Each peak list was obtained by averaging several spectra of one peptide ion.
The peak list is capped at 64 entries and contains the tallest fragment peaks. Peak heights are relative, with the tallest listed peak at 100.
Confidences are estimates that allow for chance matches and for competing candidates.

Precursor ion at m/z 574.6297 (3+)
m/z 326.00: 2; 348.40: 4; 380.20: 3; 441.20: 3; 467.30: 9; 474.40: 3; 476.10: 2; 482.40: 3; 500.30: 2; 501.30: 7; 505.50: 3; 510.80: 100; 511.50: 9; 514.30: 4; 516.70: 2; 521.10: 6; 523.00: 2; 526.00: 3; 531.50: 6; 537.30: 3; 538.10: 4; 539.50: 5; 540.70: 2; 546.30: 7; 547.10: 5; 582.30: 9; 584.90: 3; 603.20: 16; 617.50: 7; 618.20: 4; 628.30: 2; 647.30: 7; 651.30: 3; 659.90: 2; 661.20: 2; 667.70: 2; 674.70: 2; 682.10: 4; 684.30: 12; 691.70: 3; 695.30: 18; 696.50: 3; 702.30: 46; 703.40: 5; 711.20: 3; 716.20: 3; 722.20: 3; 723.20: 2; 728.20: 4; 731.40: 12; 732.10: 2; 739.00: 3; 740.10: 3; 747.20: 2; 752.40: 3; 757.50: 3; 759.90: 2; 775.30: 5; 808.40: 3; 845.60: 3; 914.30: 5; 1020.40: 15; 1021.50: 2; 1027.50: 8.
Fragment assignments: [(467.30, "y3"), (582.30, "y4"), (695.30, "y5"), (808.40, "y6"), (1020.40, "y8"), (510.80, "y8++"), (731.40, "y13++"), (603.20, "b6"), (702.30, "b7"), (1027.50, "b10"), (684.30, "b7-H2O"), (703.40, "b7 13C"), (1021.50, "y8 13C")]
Top hit: FISPSAVPDLLDYER
Conf.: 0.99
Chemical formula: C79H120N18O25 | Matched intensity: 58% | Bonds covered: 7 of 14 | From protein: Squalene epoxidase erg1 (erg1, Q9C1W3) | Residues: 319-333 | Protein's organism: Schizosaccharomyces pombe

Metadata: The material is from Schizosaccharomyces pombe. The method of fragmentation was CID. MS2 resolution: low (0.5 m/z tolerance).